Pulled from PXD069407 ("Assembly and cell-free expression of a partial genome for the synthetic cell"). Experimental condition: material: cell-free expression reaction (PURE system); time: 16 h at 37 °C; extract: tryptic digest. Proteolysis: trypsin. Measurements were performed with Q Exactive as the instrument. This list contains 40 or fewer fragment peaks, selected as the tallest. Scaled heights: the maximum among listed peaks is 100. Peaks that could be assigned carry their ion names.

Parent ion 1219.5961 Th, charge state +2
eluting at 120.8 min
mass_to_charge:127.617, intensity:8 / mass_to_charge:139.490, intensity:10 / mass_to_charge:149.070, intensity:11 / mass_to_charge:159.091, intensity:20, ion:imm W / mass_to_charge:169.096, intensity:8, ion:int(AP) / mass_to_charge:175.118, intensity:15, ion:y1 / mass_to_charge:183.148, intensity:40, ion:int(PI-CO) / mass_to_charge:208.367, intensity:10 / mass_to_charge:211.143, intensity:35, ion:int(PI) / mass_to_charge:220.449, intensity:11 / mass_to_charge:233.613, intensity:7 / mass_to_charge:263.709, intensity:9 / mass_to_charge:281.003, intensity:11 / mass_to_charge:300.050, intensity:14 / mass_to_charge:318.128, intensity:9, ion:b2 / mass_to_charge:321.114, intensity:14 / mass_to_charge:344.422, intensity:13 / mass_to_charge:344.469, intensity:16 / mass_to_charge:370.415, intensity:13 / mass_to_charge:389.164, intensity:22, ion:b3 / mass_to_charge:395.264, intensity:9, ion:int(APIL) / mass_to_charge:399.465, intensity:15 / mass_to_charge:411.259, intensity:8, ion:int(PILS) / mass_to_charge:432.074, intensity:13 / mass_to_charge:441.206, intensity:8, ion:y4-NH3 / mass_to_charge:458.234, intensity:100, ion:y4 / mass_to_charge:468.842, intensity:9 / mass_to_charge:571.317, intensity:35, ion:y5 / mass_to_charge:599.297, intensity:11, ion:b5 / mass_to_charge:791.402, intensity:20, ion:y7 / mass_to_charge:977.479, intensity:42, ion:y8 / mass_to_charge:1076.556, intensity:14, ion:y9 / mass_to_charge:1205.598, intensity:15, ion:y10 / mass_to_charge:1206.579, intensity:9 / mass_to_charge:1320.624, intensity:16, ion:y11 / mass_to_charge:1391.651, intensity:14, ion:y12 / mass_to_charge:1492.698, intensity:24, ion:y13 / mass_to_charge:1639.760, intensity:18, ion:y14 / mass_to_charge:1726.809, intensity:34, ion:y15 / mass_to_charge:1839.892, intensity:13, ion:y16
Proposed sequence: WMAPILSFTADEVWGYLPGER, 0.99
PTMs: none; Formula: C115H164N26O31S; Error: -0.0 ppm; Matched intensity: 73%; Bonds covered: 15 of 20; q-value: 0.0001; Precursor neutral mass: 2437.178 Da; Order not shown by the fragments: W1-M2, P4-I5, G15-Y16, P18-E20